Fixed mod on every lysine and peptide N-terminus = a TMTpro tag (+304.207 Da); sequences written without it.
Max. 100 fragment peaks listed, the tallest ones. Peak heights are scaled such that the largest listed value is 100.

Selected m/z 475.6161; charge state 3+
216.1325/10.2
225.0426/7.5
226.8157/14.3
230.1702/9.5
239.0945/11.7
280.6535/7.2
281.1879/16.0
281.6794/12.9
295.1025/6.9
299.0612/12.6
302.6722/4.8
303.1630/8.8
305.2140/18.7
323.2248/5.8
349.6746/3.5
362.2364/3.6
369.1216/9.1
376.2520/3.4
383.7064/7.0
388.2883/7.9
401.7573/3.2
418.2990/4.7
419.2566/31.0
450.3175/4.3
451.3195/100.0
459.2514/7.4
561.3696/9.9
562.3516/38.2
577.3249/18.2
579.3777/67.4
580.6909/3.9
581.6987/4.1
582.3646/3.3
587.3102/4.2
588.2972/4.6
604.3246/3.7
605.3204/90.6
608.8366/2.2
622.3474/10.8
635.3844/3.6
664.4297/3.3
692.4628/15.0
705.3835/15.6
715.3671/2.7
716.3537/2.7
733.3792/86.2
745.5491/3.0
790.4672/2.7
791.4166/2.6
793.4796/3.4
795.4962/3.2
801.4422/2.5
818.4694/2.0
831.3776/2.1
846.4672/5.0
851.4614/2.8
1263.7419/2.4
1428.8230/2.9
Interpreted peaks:
- y2-NH3²⁺, 281.6794
- tag ion, 305.2140
- b1, 419.2566
- y1, 451.3195
- b2-NH3, 459.2514
- y2-H2O, 561.3696
- y2-NH3, 562.3516
- a3, 577.3249
- y2, 579.3777
- b3-H2O, 587.3102
- b3-NH3, 588.2972
- b3, 605.3204
- y3, 692.4628
- a4, 705.3835
- b4-H2O, 715.3671
- b4-NH3, 716.3537
- b4, 733.3792
- a5, 818.4694
- b5, 846.4672
Candidates: {"NGEQIQK": "probable, 95%"}
Chemical formula: C49[13C]14H107N13[15N]4O19
Monoisotopic mass: 1423.8280 Da
Matched intensity: 70%
Backbone bonds with an ion: 5 of 6
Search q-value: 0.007
Neutral mass: 1423.826 Da
Order taken from the database: G2-E3

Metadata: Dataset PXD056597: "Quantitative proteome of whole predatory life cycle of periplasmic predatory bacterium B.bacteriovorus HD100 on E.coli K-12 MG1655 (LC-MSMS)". The sample was obtained from Bdellovibrio bacteriovorus HD100. The sample: strain: HD100 and K-12 MG1655; material: cell pellet; genotype: wild type; medium: Ca/HEPES buffer. The protease here was trypsin. Spectra from Orbitrap Fusion Lumos.